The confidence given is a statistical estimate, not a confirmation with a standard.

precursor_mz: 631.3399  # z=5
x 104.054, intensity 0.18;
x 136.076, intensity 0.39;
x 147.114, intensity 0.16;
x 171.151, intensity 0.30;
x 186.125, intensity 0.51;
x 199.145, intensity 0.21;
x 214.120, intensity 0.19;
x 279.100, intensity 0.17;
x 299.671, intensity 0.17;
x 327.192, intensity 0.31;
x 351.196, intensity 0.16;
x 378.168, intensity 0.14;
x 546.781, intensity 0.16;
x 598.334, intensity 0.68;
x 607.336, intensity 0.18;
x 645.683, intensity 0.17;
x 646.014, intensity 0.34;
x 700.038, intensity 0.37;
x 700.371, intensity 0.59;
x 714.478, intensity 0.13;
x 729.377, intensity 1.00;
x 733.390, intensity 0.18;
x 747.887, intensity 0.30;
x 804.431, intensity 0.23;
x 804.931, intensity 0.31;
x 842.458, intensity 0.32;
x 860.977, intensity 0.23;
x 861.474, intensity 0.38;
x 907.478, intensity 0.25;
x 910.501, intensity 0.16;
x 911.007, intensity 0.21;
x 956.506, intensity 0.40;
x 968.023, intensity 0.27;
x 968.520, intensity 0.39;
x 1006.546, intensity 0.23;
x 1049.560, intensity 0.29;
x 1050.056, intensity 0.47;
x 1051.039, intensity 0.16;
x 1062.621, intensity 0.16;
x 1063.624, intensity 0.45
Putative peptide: VVRQDMLNVYDVLLHDHVVMMKDAALK (0.99)
Molecular formula: C139H230N38O39S3 | Share of listed intensity explained: 86% | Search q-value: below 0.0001 | Residues the ladder does not order: R3-D5, H15-V18, M20-L26
Fragment annotation: [(729.377, "b(6)"), (598.334, "b(5)"), (700.371, "y(18) 3+ M+1"), (186.125, "internal NV-CO"), (1050.056, "y(18) 2+ M+1"), (956.506, "b(8)"), (136.076, "immonium Y"), (968.520, "y(17) 2+ M+1"), (861.474, "y(15) 2+ M+1"), (700.038, "y(18) 3+"), (646.014, "y(17) 3+ M+1"), (842.458, "b(7)"), (804.931, "y(14) 2+ M+1"), (171.151, "a(2)"), (747.887, "y(13) 2+"), (1049.560, "y(18) 2+"), (968.023, "y(17) 2+"), (907.478, "y(8)"), (860.977, "y(15) 2+"), (1006.546, "y(9)"), (804.431, "y(14) 2+"), (199.145, "b(2)"), (911.007, "y(16) 2+ M+1"), (214.120, "internal NV"), (104.054, "immonium M"), (607.336, "y(16) 3+"), (279.100, "internal YD"), (299.671, "b(5) 2+"), (645.683, "y(17) 3+"), (147.114, "y(1)"), (910.501, "y(16) 2+"), (378.168, "internal VYD")]

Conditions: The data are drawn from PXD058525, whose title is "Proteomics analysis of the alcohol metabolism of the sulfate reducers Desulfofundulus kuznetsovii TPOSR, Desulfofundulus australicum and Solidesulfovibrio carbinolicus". Sample details: material: cells; genotype: wild type; treatment: electron donor: ethanol; dose: 20 mM; medium: sulfate basal medium with cobalt and vitamin B12; time: mid-exponential phase. Proteolytic enzyme: trypsin. Instrument: Orbitrap Exploris 480 (fragmentation by HCD).